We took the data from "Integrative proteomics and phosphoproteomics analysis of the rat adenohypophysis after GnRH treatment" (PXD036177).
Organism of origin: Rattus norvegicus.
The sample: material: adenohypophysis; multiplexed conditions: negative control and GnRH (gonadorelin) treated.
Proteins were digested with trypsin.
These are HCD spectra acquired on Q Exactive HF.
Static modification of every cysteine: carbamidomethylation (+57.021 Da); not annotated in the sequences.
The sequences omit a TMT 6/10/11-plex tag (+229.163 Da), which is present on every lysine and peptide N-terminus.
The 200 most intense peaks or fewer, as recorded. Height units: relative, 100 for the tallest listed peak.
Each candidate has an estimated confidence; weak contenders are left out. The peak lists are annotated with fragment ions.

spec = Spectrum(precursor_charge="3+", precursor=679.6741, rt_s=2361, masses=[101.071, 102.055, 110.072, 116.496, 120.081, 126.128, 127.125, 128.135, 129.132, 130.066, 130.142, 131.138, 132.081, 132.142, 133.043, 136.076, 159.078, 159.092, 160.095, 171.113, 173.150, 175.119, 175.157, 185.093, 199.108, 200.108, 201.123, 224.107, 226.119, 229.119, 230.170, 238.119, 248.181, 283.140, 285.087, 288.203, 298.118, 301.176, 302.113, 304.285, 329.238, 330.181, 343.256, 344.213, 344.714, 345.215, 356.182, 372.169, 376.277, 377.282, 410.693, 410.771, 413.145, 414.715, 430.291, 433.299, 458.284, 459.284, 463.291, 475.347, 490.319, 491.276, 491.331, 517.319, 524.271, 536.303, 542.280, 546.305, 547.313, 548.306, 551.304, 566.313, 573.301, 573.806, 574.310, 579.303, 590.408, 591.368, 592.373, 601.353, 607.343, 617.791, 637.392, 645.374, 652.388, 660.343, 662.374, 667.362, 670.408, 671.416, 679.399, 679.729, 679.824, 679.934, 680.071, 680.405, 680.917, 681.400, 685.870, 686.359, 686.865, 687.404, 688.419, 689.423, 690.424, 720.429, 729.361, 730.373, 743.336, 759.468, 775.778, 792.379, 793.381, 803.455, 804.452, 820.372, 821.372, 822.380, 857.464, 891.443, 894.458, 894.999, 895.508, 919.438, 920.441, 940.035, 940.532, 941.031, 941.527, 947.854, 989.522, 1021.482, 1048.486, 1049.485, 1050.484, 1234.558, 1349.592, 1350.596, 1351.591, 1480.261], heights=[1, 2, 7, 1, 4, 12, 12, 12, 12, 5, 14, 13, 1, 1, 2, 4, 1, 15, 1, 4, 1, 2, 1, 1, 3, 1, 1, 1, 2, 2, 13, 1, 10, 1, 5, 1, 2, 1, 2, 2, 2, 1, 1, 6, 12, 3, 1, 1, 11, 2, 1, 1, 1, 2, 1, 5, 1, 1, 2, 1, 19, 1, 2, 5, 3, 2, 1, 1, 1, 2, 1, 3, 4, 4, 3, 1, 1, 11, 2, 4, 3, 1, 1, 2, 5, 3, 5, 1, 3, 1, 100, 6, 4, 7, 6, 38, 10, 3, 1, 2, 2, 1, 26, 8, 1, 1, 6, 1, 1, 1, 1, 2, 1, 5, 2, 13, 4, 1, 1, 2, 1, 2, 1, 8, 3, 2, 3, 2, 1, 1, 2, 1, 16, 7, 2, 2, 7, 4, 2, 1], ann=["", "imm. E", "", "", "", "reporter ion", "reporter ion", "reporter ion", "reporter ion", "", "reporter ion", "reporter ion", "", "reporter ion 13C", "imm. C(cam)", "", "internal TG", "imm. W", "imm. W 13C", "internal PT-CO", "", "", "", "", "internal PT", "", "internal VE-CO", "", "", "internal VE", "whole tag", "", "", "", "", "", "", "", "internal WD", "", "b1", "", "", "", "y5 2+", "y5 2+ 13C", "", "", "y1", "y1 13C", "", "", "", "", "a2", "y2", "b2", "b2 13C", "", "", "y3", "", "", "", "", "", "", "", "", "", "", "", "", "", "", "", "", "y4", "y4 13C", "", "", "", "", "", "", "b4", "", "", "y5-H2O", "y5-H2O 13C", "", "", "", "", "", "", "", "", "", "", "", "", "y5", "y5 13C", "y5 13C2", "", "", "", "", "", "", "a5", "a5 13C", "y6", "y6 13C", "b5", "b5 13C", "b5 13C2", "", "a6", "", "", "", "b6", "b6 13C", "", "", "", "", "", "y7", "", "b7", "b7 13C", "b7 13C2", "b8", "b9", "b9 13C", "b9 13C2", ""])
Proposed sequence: VEDSCVEWDPTGGK
Confidence: near certain
Share of listed intensity explained: 49%
Backbone bonds with an ion: 12 of 13
Species: Rattus norvegicus
Observed mass: 2036.000 Da
Order taken from the database: D3-S4